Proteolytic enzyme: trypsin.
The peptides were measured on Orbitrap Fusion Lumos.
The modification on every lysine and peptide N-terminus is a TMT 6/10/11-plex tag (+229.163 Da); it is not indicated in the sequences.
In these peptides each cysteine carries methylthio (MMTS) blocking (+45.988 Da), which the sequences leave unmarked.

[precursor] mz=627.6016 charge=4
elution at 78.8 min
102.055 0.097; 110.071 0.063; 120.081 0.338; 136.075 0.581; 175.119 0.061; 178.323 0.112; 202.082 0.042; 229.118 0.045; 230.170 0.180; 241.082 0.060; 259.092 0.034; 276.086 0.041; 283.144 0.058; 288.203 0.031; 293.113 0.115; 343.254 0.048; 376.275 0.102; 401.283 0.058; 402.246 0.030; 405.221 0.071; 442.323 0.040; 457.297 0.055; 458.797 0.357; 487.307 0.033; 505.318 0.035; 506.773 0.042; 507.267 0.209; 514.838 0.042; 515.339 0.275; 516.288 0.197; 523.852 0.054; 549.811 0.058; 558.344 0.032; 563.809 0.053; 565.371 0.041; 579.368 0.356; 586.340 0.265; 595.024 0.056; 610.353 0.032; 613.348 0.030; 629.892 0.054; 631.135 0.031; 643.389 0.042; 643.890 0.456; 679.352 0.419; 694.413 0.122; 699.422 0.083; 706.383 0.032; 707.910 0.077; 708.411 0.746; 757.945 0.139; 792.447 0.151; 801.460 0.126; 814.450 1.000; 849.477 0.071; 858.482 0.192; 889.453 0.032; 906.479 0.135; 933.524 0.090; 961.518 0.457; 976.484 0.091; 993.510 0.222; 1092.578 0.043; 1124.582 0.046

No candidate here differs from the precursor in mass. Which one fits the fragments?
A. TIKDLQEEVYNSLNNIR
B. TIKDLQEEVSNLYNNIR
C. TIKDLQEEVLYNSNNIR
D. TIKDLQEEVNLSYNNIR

B, TIKDLQEEVSNLYNNIR. The matched b and y ions number 13 for A, 17 for B, 13 for C and 14 for D.

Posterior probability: 98%
Ions assigned: b8++ at 708.41, immonium Y at 136.08, b7++ at 643.89, y5 at 679.35, b4++ at 458.80, b6++ at 579.37, b5++ at 515.34, y8 at 993.51, y4 at 516.29, b11++ at 858.48, tag ion at 230.17, b9++ at 757.95, y7 at 906.48, b10++ at 801.46, immonium E at 102.06, y8-NH3 at 976.48, b11-H2O++ at 849.48, y1 at 175.12, int. EE-H2O at 241.08, b3++ at 401.28, int. DL at 229.12, y9 at 1092.58, int. SN at 202.08, int. EE at 259.09, y7-NH3 at 889.45, y2 at 288.20, y3 at 402.25